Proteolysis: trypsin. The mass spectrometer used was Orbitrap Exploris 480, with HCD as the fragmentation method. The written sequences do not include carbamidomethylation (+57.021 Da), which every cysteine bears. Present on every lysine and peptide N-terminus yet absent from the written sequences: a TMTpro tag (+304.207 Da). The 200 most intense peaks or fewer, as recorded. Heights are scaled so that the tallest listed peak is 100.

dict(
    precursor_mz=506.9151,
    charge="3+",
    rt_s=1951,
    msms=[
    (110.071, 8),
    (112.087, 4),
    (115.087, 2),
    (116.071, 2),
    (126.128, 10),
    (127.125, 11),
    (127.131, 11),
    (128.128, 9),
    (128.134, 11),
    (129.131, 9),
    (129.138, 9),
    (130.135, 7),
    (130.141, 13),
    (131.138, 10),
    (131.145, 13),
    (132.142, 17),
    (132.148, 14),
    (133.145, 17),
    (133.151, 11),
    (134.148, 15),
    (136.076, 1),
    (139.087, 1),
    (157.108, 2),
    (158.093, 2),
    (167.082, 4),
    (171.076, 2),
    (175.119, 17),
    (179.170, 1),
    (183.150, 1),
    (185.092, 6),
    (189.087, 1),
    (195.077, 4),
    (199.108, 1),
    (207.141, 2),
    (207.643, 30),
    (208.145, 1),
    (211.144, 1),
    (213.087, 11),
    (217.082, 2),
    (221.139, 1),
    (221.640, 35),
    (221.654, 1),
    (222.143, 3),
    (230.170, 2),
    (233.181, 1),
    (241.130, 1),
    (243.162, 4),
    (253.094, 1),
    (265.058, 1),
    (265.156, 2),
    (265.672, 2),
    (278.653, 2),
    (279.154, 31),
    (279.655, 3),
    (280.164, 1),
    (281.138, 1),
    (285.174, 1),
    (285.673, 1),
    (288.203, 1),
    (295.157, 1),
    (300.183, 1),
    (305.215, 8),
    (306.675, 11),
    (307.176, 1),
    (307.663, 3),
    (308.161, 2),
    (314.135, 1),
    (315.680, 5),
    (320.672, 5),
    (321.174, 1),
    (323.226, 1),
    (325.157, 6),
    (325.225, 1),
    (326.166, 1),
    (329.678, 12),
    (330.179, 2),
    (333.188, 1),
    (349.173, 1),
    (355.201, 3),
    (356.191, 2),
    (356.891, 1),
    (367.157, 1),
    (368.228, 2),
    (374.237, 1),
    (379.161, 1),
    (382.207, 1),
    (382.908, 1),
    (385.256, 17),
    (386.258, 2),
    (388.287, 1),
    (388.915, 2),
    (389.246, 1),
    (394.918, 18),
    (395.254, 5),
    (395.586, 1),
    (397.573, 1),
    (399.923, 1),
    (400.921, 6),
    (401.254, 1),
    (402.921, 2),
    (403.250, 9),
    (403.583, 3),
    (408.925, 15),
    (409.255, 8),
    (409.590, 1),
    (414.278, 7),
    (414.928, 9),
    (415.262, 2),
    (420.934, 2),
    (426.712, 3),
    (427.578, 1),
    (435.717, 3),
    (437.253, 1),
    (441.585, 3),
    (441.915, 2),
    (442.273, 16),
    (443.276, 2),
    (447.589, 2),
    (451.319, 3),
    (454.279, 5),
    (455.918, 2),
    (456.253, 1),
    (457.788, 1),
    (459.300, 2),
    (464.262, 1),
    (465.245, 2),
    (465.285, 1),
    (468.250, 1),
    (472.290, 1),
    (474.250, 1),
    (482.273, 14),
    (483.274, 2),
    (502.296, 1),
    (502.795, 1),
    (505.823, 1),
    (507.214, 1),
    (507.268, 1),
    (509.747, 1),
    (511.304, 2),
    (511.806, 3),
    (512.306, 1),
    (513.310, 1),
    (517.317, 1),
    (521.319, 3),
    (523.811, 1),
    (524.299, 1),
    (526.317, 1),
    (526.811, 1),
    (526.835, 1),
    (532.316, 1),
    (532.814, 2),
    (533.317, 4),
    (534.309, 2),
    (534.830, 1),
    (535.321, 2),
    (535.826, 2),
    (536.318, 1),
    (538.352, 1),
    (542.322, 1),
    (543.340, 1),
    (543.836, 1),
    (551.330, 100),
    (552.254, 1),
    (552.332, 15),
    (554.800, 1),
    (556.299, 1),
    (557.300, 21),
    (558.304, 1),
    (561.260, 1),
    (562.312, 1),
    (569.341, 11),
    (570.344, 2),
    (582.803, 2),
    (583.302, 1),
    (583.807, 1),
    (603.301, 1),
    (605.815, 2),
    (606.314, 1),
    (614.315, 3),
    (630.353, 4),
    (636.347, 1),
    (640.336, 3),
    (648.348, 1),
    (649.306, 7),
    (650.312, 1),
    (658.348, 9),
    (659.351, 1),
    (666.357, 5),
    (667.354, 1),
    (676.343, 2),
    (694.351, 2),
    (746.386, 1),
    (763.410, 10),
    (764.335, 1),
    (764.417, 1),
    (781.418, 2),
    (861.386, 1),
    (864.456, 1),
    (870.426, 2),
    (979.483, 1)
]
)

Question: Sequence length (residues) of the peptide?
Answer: A total of 10 residues.

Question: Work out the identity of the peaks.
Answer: 175.119 [y1 +R], 288.203 [y2 +L], 385.256 [y3 +P], 552.254 [y4 +S[+79.9663]], 649.306 [y5 +P], 325.157 [y5 2+], 764.335 [y6 +D], 861.386 [y7 +P], 442.273 [b1 +H], 221.640 [b1 2+], 557.300 [b2 +D], 279.154 [b2 2+], 658.348 [b3 +T], 329.678 [b3 2+], 870.426 [b5 +PD], 435.717 [b5 2+], 157.108 [y1-H2O], 158.093 [y1-NH3], 368.228 [y3-NH3], 454.279 [y4-H3PO4], 551.330 [y5-H3PO4], 666.357 [y6-H3PO4], 763.410 [y7-H3PO4], 382.207 [y7-H3PO4 2+], 864.456 [y8-H3PO4], 979.483 [y9-H3PO4], 640.336 [b3-H2O], 320.672 [b3-H2O 2+], 426.712 [b5-H2O 2+], 414.278 [a1], 630.353 [a3], 474.250 [p-H3PO4 3+], 183.150 [int PL-CO], 185.092 [int PD-CO], 189.087 [int DT-CO], 199.108 [int TP], 211.144 [int PL], 213.087 [int PD], 217.082 [int DT], 265.058 [int PS[+79.9663]], 314.135 [int DTP], 110.071 [H immonium], 112.087 [R-NH3 immonium], 305.215 [tag ion], 126.128 [tag reporter], 127.125 [tag reporter], 127.131 [tag reporter], 128.128 [tag reporter], 128.134 [tag reporter], 129.131 [tag reporter], 129.138 [tag reporter], 130.135 [tag reporter], 130.141 [tag reporter], 131.138 [tag reporter], 131.145 [tag reporter], 132.142 [tag reporter], 132.148 [tag reporter], 133.145 [tag reporter], 133.151 [tag reporter], 134.148 [tag reporter], 222.143 [b1 2+ isotope], 279.655 [b2 2+ isotope], 321.174 [b3-H2O 2+ isotope], 330.179 [b3 2+ isotope], 386.258 [y3 isotope], 443.276 [b1 isotope], 552.332 [y5-H3PO4 isotope], 558.304 [b2 isotope], 650.312 [y5 isotope], 659.351 [b3 isotope], 667.354 [y6-H3PO4 isotope], 764.417 [y7-H3PO4 isotope]

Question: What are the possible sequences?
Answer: HDTPDPS[+79.9663]PLR [99%]

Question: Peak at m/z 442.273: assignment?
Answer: Ion b1 is the peak at m/z 442.273: the first residue (H), charge 1+.

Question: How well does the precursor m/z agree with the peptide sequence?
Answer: The computed m/z is 506.9139; the error is therefore +2.3 ppm.

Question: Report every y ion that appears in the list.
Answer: y1, y2, y3, y4, y5, y6 and y7.

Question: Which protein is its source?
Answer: BUD13 homolog (BUD13, Q9BRD0), residues 157 to 166.